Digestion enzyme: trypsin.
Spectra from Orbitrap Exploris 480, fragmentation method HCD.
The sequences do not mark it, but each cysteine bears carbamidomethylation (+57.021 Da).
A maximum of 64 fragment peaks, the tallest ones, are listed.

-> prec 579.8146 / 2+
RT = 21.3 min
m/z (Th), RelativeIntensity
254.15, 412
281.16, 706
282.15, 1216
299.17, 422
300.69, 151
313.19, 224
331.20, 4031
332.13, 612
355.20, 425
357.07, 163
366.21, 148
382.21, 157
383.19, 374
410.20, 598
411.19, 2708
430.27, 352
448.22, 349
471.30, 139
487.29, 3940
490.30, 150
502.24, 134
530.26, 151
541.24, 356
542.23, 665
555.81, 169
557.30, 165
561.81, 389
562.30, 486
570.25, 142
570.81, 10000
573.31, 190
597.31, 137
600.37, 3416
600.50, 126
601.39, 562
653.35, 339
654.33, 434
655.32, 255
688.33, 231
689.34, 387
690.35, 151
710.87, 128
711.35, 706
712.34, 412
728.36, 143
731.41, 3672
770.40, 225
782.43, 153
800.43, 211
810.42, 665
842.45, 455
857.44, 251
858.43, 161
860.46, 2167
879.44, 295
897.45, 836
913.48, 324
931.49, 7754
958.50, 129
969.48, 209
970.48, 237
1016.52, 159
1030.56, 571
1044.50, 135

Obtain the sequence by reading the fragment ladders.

Taking the precursor at m/z 579.8146 with its charge of 2+, we get a neutral mass of 1157.615 Da.

y series (read from the C-terminus; start 19.018, water plus a proton):
y? 331.20: +312.18 = a gap that this step does not resolve
y? 430.27: +99.07 = V
y? 487.29: +57.02 = G
y? 600.37: +113.08 = L/I
y? 731.41: +131.04 = M
y? 860.46: +129.05 = E
y? 931.49: +71.03 = A
y? 1030.56: +99.07 = V
Gap from the last y ion to MH+: 128.06 = Q

Sequence with mass gaps: QVAEMLGV[312.18]. Any L could be I.

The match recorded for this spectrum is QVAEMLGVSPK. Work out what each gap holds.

SPK weighs 312.180, for the gap of 312.18.
Whole peptide: calculated 1157.611 Da, measured 1157.615.

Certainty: 99%
Fragment ions:
b3-H2O+	281.16
b3-NH3+	282.15
b3+	299.17
y6++	300.69
y3-H2O+	313.19
y3+	331.20
internal-AEM	332.13
y7++	366.21
b4-H2O+	410.20
b4-NH3+	411.19
y4+	430.27
y5+	487.29
b5-H2O+	541.24
b5-NH3+	542.23
precursor-H2O++	570.81
y6+	600.37
b6-H2O+	654.33
b7-H2O+	711.35
b7-NH3+	712.34
y7+	731.41
b8-H2O+	810.42
y8-H2O+	842.45
y8+	860.46
b9-H2O+	897.45
y9-H2O+	913.48
y9+	931.49
y10+	1030.56